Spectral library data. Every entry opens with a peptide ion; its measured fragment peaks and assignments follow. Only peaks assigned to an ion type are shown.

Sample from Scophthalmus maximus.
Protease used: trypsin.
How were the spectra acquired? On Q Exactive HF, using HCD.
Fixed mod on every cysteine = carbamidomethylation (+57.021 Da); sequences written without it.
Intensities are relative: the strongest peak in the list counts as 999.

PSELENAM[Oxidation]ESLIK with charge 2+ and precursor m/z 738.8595
129.102 629 [y1-H2O],
130.087 286 [y1-NH3],
147.113 911 [y1],
157.097 534 [a2],
167.081 336 [b2-H2O],
185.092 663 [b2],
260.197 374 [y2],
296.124 828 [b3-H2O],
314.135 999 [b3],
315.133 282 [internal ENA],
399.226 244 [a4],
427.219 431 [b4],
460.314 284 [y4],
556.263 325 [b5],
706.869 670 [p-CH4SO^2],
736.388 379 [y6],
807.427 336 [y7],
857.477 350 [y8-CH4SO],
921.470 838 [y8],
986.515 386 [y9-CH4SO],
1050.513 939 [y9],
1099.606 317 [y10-CH4SO],
1163.602 574 [y10],
1292.641 456 [y11],
1315.666 306 [y12-CH4SO],
1379.679 647 [y12]
Probability correct: 90%

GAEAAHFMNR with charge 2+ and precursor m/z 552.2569
110.071 453 [imm. H],
120.081 312 [imm. F],
129.066 638 [b2],
175.119 293 [y1],
258.109 447 [b3],
329.145 263 [b4],
352.668 553 [y5^2],
388.186 240 [y6^2],
420.203 247 [y3],
423.705 308 [y7^2],
479.222 223 [y8-H2O^2],
488.226 239 [y8^2],
523.743 149 [y9^2],
543.255 160 [p-H2O^2],
567.270 795 [y4],
704.329 999 [y5],
775.366 694 [y6],
846.407 522 [y7],
975.453 221 [y8]
Probability correct: 99%

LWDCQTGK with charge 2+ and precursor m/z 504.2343
129.102 882 [y1-H2O],
130.086 133 [y1-NH3],
147.113 239 [y1],
159.092 132 [imm. W],
272.176 314 [a2],
300.172 105 [b2],
305.183 139 [y3],
439.182 123 [y7-NH3^2],
593.271 187 [y5],
708.298 999 [y6],
894.378 445 [y7]
Probability correct: 99%

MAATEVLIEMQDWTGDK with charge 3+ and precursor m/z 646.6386
129.102 289 [y1-H2O],
147.112 355 [y1],
159.092 347 [imm. W],
175.090 259 [a2],
203.085 243 [b2],
215.139 371 [internal IE-CO],
243.134 286 [internal IE],
319.161 362 [y3],
420.206 474 [y4],
504.216 253 [b5],
603.279 696 [b6],
606.286 530 [y5],
716.364 534 [b7],
721.314 754 [y6],
832.340 458 [y7-NH3],
849.373 609 [y7],
980.414 712 [y8],
1091.451 275 [y9-H2O],
1109.457 999 [y9],
1222.533 322 [y10]
Probability correct: 99%

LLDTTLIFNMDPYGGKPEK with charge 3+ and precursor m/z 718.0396
120.081 999 [imm. F],
129.103 135 [y1-H2O],
136.075 144 [imm. Y],
147.112 99 [y1],
199.180 760 [a2],
213.087 115 [internal DP],
227.175 256 [b2],
300.118 150 [internal DTT-H2O],
318.130 98 [internal DTT],
342.202 110 [b3],
373.209 215 [y3],
431.213 171 [internal LDTT],
438.236 215 [y8^2],
503.258 136 [internal PYGGK],
526.287 114 [b5-H2O],
544.298 164 [b5],
615.343 145 [y6],
691.825 133 [y12^2],
748.365 162 [y13^2],
778.408 149 [y7],
875.462 650 [y8],
963.471 242 [y17^2],
990.492 181 [y9],
1121.531 112 [y10],
1235.579 189 [y11],
1382.643 323 [y12],
1495.740 100 [y13]
Probability correct: 99%

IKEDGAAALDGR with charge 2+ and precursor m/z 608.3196
175.120 33 [y1],
225.160 22 [b2-NH3],
232.141 322 [y2],
242.186 176 [b2],
286.140 67 [internal LDG],
347.168 28 [y3],
353.220 20 [b3-H2O],
371.230 92 [b3],
460.252 34 [y4],
486.256 63 [b4],
531.290 78 [y5],
542.778 21 [y11-H2O^2],
551.778 497 [y11^2],
599.313 65 [p-H2O^2],
602.325 140 [y6],
614.318 35 [b6],
673.363 56 [y7],
685.354 23 [b7],
730.384 296 [y8],
756.396 23 [b8],
845.411 351 [y9],
956.444 92 [y10-H2O],
974.454 999 [y10],
984.497 78 [b10],
1102.550 33 [y11]
Probability correct: 99%